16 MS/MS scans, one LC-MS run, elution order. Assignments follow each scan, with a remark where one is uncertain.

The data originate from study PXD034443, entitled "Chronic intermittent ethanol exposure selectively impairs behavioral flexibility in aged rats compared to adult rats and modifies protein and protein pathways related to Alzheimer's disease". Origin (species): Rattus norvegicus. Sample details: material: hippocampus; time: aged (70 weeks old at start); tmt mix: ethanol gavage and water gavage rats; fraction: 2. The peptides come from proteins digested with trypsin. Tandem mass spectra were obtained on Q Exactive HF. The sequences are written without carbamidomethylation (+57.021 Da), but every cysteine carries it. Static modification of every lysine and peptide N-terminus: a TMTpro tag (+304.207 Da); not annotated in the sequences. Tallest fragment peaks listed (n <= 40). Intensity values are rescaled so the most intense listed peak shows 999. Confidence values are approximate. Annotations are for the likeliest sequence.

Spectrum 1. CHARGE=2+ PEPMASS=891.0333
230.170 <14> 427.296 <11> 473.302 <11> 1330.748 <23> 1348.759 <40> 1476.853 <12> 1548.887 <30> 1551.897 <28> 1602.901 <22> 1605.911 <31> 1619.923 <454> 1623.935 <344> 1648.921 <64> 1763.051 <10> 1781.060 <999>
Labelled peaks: b6 1330.748, prec 1781.060
ID: AKEELEK with a sodium ion in place of a proton (+21.982 Da) (unlocalised)
Assignment confidence: 40%
Other candidates: something unlisted 60%
Neutral mass: 1780.052 Da

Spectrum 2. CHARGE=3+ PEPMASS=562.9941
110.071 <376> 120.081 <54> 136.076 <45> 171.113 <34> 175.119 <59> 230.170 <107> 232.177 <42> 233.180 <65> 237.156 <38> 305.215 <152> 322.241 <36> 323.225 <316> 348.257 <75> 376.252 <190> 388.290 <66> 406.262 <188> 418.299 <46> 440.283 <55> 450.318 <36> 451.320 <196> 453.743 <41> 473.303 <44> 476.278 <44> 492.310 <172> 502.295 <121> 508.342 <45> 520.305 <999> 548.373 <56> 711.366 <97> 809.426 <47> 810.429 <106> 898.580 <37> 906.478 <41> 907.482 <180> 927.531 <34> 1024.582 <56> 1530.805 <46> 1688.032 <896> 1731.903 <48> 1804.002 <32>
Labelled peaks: y1 175.119, y8 809.426, y9 906.478, y9++ 453.743, b1 376.252, b2 473.303, a1 348.257, intact tag 305.215, y8 13C 810.429, y9 13C 907.482
ID: APPPIPPGSQAPPR selected as M+1
Assignment confidence: 80%
Other candidates: something unlisted 20%
Neutral mass: 1685.960 Da (M+1 peak)

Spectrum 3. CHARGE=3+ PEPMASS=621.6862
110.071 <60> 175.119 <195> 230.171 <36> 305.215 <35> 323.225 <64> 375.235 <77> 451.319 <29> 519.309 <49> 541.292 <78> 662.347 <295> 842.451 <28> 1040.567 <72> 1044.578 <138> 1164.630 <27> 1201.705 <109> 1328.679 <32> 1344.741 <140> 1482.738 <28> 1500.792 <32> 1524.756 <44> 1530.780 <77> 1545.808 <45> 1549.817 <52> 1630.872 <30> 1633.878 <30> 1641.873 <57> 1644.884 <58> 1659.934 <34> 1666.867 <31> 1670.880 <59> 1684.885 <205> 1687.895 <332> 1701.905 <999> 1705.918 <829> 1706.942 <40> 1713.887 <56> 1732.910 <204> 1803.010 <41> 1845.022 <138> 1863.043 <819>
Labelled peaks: y1 175.119, y3 375.235, y6 662.347, b2 541.292, b5 1201.705, prec 1863.043, intact tag 305.215
ID: VDKLDASESLR with a sodium ion in place of a proton (+21.982 Da) (unlocalised)
Assignment confidence: 40%
Other candidates: something unlisted 60%
Neutral mass: 1862.037 Da

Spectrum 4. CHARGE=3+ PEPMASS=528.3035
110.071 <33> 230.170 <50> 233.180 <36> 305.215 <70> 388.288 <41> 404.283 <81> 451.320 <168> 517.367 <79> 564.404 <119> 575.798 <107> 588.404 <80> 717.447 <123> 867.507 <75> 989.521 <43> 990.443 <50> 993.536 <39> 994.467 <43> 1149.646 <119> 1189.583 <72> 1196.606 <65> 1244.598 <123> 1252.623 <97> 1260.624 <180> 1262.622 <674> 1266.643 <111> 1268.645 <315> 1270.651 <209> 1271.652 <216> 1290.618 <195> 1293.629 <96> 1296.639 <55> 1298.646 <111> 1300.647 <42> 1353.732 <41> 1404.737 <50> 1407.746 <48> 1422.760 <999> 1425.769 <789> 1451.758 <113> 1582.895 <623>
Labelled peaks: y1 451.320, y7 1149.646, b4 717.447, prec 1582.895, intact tag 305.215
ID: ELGLETYK with a sodium ion in place of a proton (+21.982 Da); the site is not settled
Assignment confidence: 40%
Other candidates: something unlisted 60%
Neutral mass: 1581.889 Da

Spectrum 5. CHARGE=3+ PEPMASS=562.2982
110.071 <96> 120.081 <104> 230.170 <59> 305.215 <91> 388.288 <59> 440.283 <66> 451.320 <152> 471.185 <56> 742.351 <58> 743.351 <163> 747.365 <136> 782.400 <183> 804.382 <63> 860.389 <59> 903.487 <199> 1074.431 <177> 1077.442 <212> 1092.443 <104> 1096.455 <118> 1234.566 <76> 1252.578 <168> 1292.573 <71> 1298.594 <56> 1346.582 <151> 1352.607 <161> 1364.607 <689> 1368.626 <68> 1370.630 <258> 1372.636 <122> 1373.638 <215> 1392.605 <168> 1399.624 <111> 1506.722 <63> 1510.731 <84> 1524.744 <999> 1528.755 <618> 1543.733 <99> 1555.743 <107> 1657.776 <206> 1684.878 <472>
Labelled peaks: -
ID: unknown
Neutral mass: 1683.873 Da

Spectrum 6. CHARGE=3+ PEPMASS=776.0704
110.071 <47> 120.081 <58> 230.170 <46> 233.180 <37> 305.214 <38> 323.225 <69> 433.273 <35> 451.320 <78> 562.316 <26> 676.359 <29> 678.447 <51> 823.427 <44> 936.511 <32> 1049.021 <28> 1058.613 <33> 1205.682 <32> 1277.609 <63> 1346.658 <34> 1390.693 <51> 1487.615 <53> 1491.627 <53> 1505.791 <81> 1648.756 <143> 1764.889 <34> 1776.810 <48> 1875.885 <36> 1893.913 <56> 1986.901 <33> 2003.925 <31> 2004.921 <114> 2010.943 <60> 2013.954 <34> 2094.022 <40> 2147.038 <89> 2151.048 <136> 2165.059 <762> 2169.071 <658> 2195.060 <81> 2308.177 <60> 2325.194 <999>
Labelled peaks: y1 451.320, y3 678.447, y9 1277.609, y10 1390.693, y13 1764.889, b1 433.273, b2 562.316, b3 676.359, b4 823.427, b5 936.511, b12 1648.756, b13 1776.810, b14 1875.885, imm(F) 120.081, intact tag 305.214
ID: QENFILGSCGTDQVK with a sodium ion in place of a proton (+21.982 Da) (unlocalised)
Assignment confidence: 90%
Neutral mass: 2325.189 Da

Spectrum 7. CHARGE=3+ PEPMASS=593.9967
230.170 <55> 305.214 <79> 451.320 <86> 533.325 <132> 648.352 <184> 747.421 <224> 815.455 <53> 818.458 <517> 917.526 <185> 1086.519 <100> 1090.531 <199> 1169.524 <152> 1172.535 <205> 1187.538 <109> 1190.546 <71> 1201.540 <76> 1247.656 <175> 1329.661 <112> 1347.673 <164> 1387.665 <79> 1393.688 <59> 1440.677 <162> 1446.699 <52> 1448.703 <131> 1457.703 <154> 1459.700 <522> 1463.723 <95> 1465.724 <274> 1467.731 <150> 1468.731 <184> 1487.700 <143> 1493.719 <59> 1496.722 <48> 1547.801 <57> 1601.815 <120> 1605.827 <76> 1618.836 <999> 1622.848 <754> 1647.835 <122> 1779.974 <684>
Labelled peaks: -
ID: no reliable match
Neutral mass: 1778.968 Da

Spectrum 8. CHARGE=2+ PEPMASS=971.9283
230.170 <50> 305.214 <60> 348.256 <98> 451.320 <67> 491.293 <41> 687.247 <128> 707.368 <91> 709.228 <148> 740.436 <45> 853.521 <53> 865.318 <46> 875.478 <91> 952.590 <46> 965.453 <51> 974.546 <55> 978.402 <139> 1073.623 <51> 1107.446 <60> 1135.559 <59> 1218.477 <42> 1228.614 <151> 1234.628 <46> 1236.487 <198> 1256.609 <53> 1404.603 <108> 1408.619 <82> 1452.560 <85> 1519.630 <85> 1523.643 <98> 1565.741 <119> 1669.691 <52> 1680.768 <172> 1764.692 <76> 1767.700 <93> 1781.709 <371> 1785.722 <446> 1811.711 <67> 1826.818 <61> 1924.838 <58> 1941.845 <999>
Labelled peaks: y6 709.228, y8 865.318, y9 978.402, y10 1107.446, y11 1236.487, y13 1452.560, b1 491.293, b3 707.368, b5 965.453, b7 1135.559, b8 1234.628, b11 1565.741, b12 1680.768, y11-H2O 1218.477, intact tag 305.214
ID: WTDEELGVPPDDED + a sodium ion in place of a proton (+21.982 Da) (site open)
Assignment confidence: 90%
Protein's organism: Rattus norvegicus
Neutral mass: 1941.842 Da

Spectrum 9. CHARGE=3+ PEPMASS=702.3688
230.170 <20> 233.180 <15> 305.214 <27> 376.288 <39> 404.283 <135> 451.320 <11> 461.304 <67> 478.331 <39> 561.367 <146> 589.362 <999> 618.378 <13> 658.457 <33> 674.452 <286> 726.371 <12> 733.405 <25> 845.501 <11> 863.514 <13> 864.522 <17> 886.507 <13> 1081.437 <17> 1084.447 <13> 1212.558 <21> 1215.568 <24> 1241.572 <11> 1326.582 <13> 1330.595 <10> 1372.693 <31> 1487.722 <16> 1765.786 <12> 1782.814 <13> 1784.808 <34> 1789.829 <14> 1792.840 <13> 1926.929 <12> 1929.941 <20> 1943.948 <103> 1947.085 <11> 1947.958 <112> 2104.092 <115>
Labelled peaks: y1 451.320, y5 864.522, y9 1372.693, y10 1487.722, b1 404.283, b3 618.378, b4 733.405, b8 1241.572, a1 376.288, intact tag 305.214
ID: VVDDWANDGWGLK plus a sodium ion in place of a proton (+21.982 Da), site not determined
Assignment confidence: 40%
Other candidates: something unlisted 60%
Neutral mass: 2104.085 Da

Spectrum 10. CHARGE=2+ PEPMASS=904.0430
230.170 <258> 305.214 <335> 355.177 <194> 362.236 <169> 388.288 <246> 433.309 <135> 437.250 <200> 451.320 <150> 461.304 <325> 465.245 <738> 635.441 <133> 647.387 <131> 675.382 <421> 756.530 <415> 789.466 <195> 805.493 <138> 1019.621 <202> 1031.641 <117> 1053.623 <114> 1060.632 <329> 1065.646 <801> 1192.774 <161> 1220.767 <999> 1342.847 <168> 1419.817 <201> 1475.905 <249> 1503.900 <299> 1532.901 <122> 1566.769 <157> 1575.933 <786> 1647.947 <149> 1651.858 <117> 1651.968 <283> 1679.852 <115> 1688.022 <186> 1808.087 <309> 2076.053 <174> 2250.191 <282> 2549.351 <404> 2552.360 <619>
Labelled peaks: y6 1019.621, y9 1342.847, b1 465.245, b3 675.382, b5 1220.767, b7 1503.900, b9 1688.022, a1 437.250, a3 647.387, a5 1192.774, a7 1475.905, int PWA 355.177, int PLLK 756.530, intact tag 305.214
ID: CPLLKPWALT
Assignment confidence: 99%
Modified residues: only the fixed ones
Calculated mass: 1806.0723 Da
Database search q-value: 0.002
Neutral mass: 1806.071 Da

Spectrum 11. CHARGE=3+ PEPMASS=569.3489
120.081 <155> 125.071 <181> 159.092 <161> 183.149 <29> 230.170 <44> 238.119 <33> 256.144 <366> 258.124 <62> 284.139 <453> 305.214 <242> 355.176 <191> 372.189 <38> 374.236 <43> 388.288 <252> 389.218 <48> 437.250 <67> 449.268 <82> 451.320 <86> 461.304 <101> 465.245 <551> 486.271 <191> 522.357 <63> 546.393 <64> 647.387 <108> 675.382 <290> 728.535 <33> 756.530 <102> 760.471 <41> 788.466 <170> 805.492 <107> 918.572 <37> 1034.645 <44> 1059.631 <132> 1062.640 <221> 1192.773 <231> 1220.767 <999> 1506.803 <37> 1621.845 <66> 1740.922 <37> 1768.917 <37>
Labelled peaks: y3 389.218, y4 486.271, y5 918.572, b1 465.245, b3 675.382, b4 788.466, b5 1220.767, a1 437.250, a3 647.387, a4 760.471, a5 1192.773, int PW-CO 256.144, int WA 258.124, int PW 284.139, int PWA 355.176, int LK 546.393, int PLLK 756.530, imm(W) 159.092, intact tag 305.214
ID: CPLLKPWAL
Assignment confidence: 99%
Modified residues: only the fixed ones
Calculated mass: 1705.0246 Da
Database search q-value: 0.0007
Neutral mass: 1705.025 Da

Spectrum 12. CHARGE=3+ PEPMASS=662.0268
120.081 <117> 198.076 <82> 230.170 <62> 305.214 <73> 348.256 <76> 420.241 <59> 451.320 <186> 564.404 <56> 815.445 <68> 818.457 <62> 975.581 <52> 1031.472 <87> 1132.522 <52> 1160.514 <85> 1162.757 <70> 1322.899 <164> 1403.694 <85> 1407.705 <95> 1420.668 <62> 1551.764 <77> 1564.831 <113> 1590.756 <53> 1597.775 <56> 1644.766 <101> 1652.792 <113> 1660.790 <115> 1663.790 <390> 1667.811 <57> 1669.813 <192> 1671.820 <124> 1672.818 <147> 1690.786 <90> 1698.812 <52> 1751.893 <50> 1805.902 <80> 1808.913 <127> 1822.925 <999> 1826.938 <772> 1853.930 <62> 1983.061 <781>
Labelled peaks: y1 451.320, y2 564.404, y10 1564.831, b1 420.241, b6 1031.472, b7 1160.514, b9 1420.668, a7 1132.522, imm(F) 120.081, intact tag 305.214
ID: DNFNVDEIFLK and a sodium ion in place of a proton (+21.982 Da), position not fixed by the fragments
Assignment confidence: 40%
Other candidates: something unlisted 60%
Neutral mass: 1983.059 Da

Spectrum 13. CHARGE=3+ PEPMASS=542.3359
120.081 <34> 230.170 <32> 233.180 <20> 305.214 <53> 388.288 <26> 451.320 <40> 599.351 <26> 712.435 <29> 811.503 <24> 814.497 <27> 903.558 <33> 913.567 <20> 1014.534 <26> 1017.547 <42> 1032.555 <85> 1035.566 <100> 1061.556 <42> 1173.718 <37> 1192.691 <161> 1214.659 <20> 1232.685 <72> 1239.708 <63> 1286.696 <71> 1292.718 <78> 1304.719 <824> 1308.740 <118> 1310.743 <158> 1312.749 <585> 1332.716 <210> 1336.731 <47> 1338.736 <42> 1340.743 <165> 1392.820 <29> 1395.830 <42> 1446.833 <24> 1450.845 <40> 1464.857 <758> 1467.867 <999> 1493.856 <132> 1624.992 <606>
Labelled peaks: y1 451.320, y4 814.497, y5 913.567, y7 1173.718, b2 599.351, b3 712.435, b4 811.503, prec 1624.992, imm(F) 120.081, intact tag 305.214
ID: FFLVVIEK, carrying a sodium ion in place of a proton (+21.982 Da) at an undetermined site
Assignment confidence: 40%
Other candidates: something unlisted 60%
Neutral mass: 1623.986 Da

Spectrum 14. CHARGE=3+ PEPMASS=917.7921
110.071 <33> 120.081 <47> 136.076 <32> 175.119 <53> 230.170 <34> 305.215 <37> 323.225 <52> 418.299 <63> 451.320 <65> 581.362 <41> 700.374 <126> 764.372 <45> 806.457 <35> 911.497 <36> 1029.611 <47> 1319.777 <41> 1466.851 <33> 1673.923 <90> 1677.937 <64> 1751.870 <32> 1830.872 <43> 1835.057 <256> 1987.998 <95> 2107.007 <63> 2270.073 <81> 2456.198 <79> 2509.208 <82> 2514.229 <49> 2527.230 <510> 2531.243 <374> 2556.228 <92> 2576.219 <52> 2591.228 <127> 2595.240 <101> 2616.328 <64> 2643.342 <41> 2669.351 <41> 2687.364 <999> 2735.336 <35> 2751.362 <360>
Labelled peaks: y1 175.119, y7 764.372, b1 418.299, b2 581.362, b15 1987.998, y7-CH4SO 700.374, y20-CH4SO 2107.007, y21-CH4SO 2270.073, prec 2751.362, imm(Y) 136.076, intact tag 305.215
ID: IYPEEMIQTGISAIDGM[Oxidation]NSIAR, carrying a sodium ion in place of a proton (+21.982 Da) at an undetermined site
Assignment confidence: 40%
Other candidates: something unlisted 60%
Neutral mass: 2750.354 Da

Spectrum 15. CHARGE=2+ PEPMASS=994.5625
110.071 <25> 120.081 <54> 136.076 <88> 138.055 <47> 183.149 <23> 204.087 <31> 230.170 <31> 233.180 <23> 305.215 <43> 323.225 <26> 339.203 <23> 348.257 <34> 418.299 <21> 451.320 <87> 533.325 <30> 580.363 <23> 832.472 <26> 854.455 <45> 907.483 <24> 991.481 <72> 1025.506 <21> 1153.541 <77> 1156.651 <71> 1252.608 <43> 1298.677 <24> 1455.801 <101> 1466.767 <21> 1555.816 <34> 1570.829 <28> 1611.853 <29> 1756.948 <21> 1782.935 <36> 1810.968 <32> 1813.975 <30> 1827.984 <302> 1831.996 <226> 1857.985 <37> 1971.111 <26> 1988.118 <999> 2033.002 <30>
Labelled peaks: y1 451.320, y7 1156.651, y10 1455.801, y11 1570.829, b1 418.299, b2 533.325, b5 832.472, b10 1466.767, prec 1988.118, intact tag 305.215
ID: LDALDQLLEEAK with a sodium ion in place of a proton (+21.982 Da) (unlocalised)
Assignment confidence: 40%
Other candidates: something unlisted 60%
Neutral mass: 1987.110 Da

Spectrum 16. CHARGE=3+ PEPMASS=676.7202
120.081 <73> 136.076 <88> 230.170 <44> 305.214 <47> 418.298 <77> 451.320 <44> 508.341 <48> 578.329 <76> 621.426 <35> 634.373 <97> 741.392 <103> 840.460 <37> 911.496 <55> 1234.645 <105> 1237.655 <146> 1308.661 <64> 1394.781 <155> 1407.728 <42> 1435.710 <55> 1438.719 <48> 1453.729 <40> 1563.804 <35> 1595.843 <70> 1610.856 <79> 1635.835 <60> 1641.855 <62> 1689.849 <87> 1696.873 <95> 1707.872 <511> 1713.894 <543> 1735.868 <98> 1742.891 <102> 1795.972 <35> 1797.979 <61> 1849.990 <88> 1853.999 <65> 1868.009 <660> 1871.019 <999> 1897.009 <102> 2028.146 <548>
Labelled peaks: -
ID: no reliable match
Neutral mass: 2027.139 Da